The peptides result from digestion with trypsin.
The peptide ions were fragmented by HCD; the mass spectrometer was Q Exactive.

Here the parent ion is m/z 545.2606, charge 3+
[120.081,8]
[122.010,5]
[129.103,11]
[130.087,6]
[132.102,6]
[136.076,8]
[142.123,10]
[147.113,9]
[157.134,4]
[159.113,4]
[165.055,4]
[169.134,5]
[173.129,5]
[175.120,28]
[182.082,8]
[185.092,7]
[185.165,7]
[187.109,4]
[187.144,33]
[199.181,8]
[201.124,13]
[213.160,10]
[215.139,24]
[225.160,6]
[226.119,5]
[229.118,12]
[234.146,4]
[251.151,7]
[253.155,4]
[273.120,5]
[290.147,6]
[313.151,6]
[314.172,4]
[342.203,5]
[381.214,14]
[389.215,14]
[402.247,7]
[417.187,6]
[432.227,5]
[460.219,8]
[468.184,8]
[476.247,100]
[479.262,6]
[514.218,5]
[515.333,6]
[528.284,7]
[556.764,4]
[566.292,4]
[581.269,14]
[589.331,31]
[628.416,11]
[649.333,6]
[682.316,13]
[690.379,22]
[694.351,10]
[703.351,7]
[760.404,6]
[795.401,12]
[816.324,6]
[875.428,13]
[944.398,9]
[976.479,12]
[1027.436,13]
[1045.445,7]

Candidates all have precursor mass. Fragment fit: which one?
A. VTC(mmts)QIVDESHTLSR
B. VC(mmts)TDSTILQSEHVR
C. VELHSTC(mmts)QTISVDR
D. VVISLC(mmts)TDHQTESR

Select C (VELHSTC(mmts)QTISVDR).

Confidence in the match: very high, 99%
Assignments:
ion	m/z
SV-CO internal	159.11
y1+	175.12
SV internal	187.11
TI-CO internal	187.14
a2+	201.12
TI internal	215.14
b2+	229.12
LH internal	251.15
y2-NH3+	273.12
y2+	290.15
b3+	342.20
y3+	389.22
y4+	476.25
b4+	479.26
b9-H2O++	514.22
b5+	566.29
y5+	589.33
b6-H2O+	649.33
y6+	690.38
b8+	944.40
b9-H2O+	1027.44
b9+	1045.45